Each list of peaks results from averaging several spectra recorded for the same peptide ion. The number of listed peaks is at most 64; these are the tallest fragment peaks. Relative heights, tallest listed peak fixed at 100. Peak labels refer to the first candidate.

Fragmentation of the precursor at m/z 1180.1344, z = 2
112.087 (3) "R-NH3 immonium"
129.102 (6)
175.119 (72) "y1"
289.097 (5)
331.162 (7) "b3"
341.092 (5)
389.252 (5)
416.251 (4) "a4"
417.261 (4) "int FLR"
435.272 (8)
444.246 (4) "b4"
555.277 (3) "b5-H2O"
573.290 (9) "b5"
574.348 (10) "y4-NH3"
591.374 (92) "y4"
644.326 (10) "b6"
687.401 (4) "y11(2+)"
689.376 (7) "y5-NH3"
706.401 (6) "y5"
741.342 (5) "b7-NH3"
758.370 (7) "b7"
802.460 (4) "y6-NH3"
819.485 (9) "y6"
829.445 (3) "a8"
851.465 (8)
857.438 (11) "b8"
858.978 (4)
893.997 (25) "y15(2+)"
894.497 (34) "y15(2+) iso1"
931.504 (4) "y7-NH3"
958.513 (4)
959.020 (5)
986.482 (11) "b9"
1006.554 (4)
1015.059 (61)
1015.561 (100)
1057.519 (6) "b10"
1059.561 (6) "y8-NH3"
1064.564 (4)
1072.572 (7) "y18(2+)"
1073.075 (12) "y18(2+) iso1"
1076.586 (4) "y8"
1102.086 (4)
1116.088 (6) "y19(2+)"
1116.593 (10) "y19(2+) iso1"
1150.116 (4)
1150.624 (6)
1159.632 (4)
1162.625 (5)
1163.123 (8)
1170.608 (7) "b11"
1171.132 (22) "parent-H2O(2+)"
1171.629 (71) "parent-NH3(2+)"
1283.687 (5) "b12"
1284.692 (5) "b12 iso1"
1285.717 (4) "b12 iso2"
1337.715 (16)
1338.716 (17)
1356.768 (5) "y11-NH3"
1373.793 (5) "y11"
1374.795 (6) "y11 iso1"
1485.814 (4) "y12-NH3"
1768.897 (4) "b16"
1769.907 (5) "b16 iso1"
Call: KSDLEANVEALIQEIDFLRR, secure, 99%
Mods: none; Formula: C103H171N29O34; Calculated monoisotopic mass: 2358.2543 Da; Share of listed intensity explained: 66%; Bonds covered: 16 of 19; Residues the ladder does not order: Q13-E14, F17-R19

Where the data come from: Sample: Homo sapiens. Fragmented using HCD.